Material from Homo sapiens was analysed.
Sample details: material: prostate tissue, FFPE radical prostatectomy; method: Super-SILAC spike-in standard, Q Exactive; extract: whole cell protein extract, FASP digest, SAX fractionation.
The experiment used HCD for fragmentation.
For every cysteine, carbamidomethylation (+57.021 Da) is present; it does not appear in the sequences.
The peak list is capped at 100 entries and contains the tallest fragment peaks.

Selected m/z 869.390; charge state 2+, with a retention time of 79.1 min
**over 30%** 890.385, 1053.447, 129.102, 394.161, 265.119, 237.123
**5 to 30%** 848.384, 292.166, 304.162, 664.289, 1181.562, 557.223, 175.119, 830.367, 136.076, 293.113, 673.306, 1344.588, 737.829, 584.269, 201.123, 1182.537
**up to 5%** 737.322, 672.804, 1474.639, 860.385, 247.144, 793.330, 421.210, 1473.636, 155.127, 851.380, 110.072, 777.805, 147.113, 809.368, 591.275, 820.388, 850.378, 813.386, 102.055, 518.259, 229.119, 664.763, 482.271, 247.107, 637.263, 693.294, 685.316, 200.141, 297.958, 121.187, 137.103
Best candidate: TYEYKYPEGSSEER
Match probability: 90%
Also possible: -
Modified residues: none
Molecular formula: C76H108N18O29
Calculated monoisotopic mass: 1736.7530 Da
Share of listed intensity explained: 80%
Bond coverage: 9 of 13
Precursor neutral mass: 1736.765 Da
Residues the ladder does not order: T1-Y2, G9-E12
Fragment ions:
y1: 175.119
y2: 304.162
y6: 664.289
y7: 793.330
y8: 890.385
y9: 1053.447
y10++: 591.275
y11: 1344.588
y11++: 672.804
y12: 1473.636
y12++: 737.322
b2: 265.119
b3: 394.161
b4: 557.223
b5: 685.316
b6: 848.384
b2-H2O: 247.107
b6-H2O: 830.367
a2: 237.123
a6: 820.388
parent-H2O++: 860.385
int YK: 292.166
int YE: 293.113
int EYK: 421.210
int KYPE: 518.259
int YEYK: 584.269
imm E: 102.055
imm Y: 136.076
y12++ isotope: 737.829
y12 isotope: 1474.639